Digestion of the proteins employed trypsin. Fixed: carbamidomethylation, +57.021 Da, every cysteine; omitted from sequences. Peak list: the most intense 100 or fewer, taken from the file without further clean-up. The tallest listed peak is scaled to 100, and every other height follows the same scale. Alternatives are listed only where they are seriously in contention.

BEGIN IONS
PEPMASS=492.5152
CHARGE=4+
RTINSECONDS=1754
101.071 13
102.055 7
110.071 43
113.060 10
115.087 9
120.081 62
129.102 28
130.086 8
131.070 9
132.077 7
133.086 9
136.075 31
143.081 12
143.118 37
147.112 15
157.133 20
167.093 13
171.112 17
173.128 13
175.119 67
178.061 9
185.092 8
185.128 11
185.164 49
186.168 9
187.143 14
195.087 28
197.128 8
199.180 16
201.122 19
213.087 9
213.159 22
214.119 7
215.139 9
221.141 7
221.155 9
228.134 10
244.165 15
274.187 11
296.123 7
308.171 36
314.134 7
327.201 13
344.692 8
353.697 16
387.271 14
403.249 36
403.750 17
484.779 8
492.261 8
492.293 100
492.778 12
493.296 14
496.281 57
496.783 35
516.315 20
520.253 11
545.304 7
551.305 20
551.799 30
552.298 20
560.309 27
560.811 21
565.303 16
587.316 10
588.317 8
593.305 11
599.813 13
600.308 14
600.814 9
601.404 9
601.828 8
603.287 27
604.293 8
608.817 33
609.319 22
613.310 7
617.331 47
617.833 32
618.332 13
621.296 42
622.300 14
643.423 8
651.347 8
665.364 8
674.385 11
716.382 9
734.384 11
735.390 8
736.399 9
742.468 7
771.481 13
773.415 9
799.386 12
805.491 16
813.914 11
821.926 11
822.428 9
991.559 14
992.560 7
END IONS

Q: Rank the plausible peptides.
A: LGHPDTLNQGEFK(me)ELVR
Reliability: probable, 90%
Next best: none close

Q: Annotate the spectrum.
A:
Q immonium 101.071
E immonium 102.055
H immonium 110.071
F immonium 120.081
a2 143.118
internal GH-CO 167.093
b2 171.112
y1 175.119
internal PD-CO 185.092
internal LV-CO 185.164
internal LV-CO 13C 186.168
internal TL-CO 187.143
internal GH 195.087
internal TL-H2O 197.128
internal PD 213.087
internal LV 213.159
internal TL 215.139
internal LN 228.134
y2 274.187
internal PDT-H2O 296.123
b3 308.171
internal PDT 314.134
y3 387.271
y6 2+ 403.249
y6 2+ 13C 403.750
y8 2+ 496.281
y8 2+ 13C 496.783
y4 516.315
b5 520.253
y9-H2O 2+ 551.305
y9-NH3 2+ 551.799
y9-NH3 2+ 13C 552.298
y9 2+ 560.309
y9 2+ 13C 560.811
a6 593.305
b6-H2O 603.287
b6-H2O 13C 604.293
y10-NH3 2+ 608.817
y10-NH3 2+ 13C 609.319
y10 2+ 617.331
y10 2+ 13C 617.833
y10 2+ 13C2 618.332
b6 621.296
b6 13C 622.300
y11-NH3 2+ 665.364
b7 734.384
b7 13C 735.390
y6 805.491
y14-NH3 2+ 821.926
y14-NH3 2+ 13C 822.428
y8 991.559
y8 13C 992.560

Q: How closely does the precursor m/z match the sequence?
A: Calc. m/z 492.5141, error +2.3 ppm.

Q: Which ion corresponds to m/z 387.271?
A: At m/z 387.271: y3, corresponding to the last 3 residues (LVR), charge 1+.

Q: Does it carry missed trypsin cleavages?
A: The peptide contains none.